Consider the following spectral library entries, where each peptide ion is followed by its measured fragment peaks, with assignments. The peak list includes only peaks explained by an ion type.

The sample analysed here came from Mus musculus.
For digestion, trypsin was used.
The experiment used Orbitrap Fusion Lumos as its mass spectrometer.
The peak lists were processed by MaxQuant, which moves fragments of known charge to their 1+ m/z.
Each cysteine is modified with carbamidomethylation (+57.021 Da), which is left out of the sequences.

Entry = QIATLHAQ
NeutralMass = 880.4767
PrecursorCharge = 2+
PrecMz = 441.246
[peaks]
110.071 (11%) immonium H
129.066 (8%) y1-H2O
130.050 (3%) y1-NH3
145.097 (5%) int(AT-CO)
147.076 (7%) y1
173.092 (6%) int(AT)
201.086 (3%) y2-NH3
209.103 (6%) int(HA)
214.155 (34%) a2
218.113 (16%) y2
224.139 (8%) b2-H2O
225.123 (8%) b2-NH3
242.149 (9%) b2
251.150 (9%) int(LH)
285.154 (4%) y5 2+
296.160 (5%) b3-NH3
322.187 (4%) int(LHA)
352.198 (8%) int(TLH)
355.172 (27%) y3
397.208 (5%) b4-NH3
423.234 (23%) int(ATLH)
468.255 (37%) y4
509.308 (12%) b5-H2O
569.303 (42%) y5
622.327 (22%) y6-H2O
640.340 (100%) y6
646.365 (46%) b6-H2O
717.402 (14%) b7-H2O
735.413 (8%) b7
753.422 (4%) y7
Confidence: 99%

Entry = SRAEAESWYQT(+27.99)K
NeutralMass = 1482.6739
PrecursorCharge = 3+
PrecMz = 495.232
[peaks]
129.102 (20%) y1-H2O
136.076 (36%) immonium Y
147.113 (15%) y1
159.092 (28%) immonium W
258.145 (13%) y2-H2O
276.156 (9%) y2
377.182 (8%) y5 2+
404.210 (29%) y3
444.219 (32%) b4
515.257 (47%) b5
567.276 (100%) y4
616.307 (10%) a6
644.295 (40%) b6
713.321 (23%) b7-H2O
731.332 (47%) b7
736.330 (10%) y5-NH3
753.357 (44%) y5
840.388 (44%) y6
917.413 (9%) b8
Confidence: 90%